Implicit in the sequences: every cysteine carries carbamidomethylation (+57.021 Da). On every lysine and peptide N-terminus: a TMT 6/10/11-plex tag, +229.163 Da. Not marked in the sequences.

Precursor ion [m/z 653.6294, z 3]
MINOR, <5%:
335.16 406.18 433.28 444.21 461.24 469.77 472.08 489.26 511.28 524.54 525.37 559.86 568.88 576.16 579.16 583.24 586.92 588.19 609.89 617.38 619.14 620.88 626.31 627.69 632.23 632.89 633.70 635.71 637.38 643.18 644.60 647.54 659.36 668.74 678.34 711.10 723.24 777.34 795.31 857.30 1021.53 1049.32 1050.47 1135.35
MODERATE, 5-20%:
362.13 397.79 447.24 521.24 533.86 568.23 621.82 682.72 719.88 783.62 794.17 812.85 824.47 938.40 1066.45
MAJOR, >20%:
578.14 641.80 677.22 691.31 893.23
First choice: CADM[Oxidation]AVQNFVGDACR, confident
PTMs: oxidation on M4
Elemental formula: C76[13C]4H128N23[15N]O27S3
Theoretical neutral mass: 1957.8647 Da
Explained intensity: 79%
Cleavages seen: 10 of 14
Protein: Urocanate hydratase (Uroc1, Q8VC12)
Taxon: Mus musculus
Labelled peaks: 641.80: b9++ | 578.14: y5 | 677.22: y6 | 691.31: b10++ | 893.23: b6 or b14++ | 794.17: b5 | 568.23: b8++ | 447.24: b6++ | 1066.45: y9 | 521.24: y4 | 824.47: y7 | 533.86: y9++ | 938.40: y8 | 719.88: b11++ | 812.85: b13++ | 433.28: a2 | 1021.53: b7 | 406.18: y3 | 579.16: y5 13C | 335.16: y2 | 723.24: b4 | 583.24: y10++ | 469.77: y8++ | 678.34: y6 13C | 795.31: b5 13C

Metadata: This one is from Mus musculus. Protein digestion was performed with trypsin. The mass spectrometer used was Orbitrap Fusion Lumos, with CID as the fragmentation method. Fragment tolerance: 0.5 m/z.